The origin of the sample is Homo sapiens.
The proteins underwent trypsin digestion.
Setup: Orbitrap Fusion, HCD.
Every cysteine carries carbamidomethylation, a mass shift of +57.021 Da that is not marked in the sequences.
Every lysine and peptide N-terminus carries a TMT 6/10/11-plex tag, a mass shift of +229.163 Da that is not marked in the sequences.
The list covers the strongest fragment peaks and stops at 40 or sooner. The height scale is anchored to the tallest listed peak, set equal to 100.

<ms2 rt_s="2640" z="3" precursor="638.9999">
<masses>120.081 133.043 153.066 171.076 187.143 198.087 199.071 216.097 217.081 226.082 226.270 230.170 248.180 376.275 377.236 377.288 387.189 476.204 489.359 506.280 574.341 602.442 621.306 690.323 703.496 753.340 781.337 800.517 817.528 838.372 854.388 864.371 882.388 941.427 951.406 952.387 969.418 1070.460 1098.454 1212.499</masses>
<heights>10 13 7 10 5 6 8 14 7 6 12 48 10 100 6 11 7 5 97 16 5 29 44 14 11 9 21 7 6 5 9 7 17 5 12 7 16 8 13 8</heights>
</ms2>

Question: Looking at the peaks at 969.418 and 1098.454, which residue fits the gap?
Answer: The gap comes to 129.036. The residue that fits is glutamate (E), residue mass 129.043.

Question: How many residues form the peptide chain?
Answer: Peptide length = 12 residues.

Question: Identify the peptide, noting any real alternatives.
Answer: FEDCTSENTLIK (confidence 0.99)

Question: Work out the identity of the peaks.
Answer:
376.275,y1
489.359,y2
602.442,y3
703.496,y4
817.528,y5
377.236,b1
506.280,b2
621.306,b3
781.337,b4
882.388,b5
969.418,b6
1098.454,b7
1212.499,b8
864.371,b5-H2O
951.406,b6-H2O
753.340,a4
854.388,a5
941.427,a6
1070.460,a7
198.087,internal-NT-H2O
199.071,internal-SE-H2O
216.097,internal-NT
217.081,internal-SE
120.081,imm. F
133.043,imm. C(cam)
230.170,whole tag

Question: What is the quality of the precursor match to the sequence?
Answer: The calculated value is m/z 639.0010, and the resulting error is -1.6 ppm.

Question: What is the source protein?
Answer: Pre-mRNA-splicing factor ATP-dependent RNA helicase PRP16 (DHX38, Q92620), residues 615 to 626.

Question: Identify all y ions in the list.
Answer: y1, y2, y3, y4 and y5.

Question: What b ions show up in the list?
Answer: b1, b2, b3, b4, b5, b6, b7 and b8.